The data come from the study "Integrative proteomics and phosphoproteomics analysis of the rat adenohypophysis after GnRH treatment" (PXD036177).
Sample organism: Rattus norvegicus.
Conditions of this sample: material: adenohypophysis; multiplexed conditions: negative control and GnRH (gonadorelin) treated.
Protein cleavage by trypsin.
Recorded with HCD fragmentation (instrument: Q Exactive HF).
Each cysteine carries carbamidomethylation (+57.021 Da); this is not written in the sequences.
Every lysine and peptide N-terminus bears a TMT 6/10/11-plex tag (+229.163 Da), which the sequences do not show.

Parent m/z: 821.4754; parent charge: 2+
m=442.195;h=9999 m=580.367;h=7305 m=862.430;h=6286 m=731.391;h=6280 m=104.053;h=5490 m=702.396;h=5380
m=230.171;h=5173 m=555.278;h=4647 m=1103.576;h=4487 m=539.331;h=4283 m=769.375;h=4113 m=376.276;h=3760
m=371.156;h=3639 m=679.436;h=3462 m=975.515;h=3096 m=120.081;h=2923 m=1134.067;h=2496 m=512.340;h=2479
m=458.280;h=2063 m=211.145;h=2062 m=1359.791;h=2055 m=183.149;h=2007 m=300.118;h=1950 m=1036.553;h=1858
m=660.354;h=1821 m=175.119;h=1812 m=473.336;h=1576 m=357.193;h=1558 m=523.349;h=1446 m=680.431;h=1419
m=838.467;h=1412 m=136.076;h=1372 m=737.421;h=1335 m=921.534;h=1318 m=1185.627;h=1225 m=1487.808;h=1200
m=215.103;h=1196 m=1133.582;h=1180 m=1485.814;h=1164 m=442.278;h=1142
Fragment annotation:
- 175.119: y_1
- 230.171: intact tag
- 458.280: b_2
Rank 1: LDLLEEQVAGAVR [0.60]
Precursor neutral mass: 1640.936 Da
Probable co-eluting peptide: AGGSASAMLQPLLDNQVGFK, 3+, precursor 821.46. Ions: y_1 376.276, y_3 580.367, b_6 660.354, y_4 679.436, b_7 731.391, b_8 862.430, y_6 921.534, b_9 975.515, b_10 1103.576, y_10 1359.791